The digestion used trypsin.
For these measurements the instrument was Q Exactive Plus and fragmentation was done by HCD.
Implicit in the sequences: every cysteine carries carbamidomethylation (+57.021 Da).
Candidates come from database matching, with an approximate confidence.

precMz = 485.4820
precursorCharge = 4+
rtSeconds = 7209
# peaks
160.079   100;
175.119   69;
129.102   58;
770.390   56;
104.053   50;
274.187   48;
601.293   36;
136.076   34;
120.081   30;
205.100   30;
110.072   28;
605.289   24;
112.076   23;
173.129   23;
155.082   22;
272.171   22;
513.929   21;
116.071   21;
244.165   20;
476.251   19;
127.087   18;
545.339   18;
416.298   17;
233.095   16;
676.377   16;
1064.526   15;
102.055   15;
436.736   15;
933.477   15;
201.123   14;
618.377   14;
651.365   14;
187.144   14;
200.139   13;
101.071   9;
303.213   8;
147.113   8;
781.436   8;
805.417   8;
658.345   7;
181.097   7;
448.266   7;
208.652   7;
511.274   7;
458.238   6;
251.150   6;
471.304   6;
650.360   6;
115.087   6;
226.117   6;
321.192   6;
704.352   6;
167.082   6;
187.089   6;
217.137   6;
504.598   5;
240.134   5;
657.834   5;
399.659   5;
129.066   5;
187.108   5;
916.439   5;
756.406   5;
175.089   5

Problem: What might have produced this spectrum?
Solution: MTPS(ph)KIHMQEMELKR (90%); alternatively MT(ph)PSKIHMQEMELKR (5%)
The doubt is over which residue is modified.

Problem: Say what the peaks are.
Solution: y1 175.119, M immonium 104.053, y9²⁺ 601.293, a2 205.100, H immonium 110.072, y4 545.339, y3 416.298, b2 233.095, y5 676.377, y8 1064.526, E immonium 102.055, y7 933.477, y3-NH3²⁺ 200.139, Q immonium 101.071, y2 303.213, y6 805.417, y3²⁺ 208.652, y7-H2O²⁺ 458.238, y10²⁺ 657.834

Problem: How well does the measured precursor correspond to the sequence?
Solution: The theoretical value, m/z 485.4804, yields a relative error of +3.2 ppm.

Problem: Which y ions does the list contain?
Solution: y1, y2, y3, y4, y5, y6, y7, y8, y9 and y10.

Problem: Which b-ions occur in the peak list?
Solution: b2.

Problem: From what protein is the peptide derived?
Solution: RalBP1-associated Eps domain-containing protein 1 (REPS1, Q96D71), residues 458 to 472.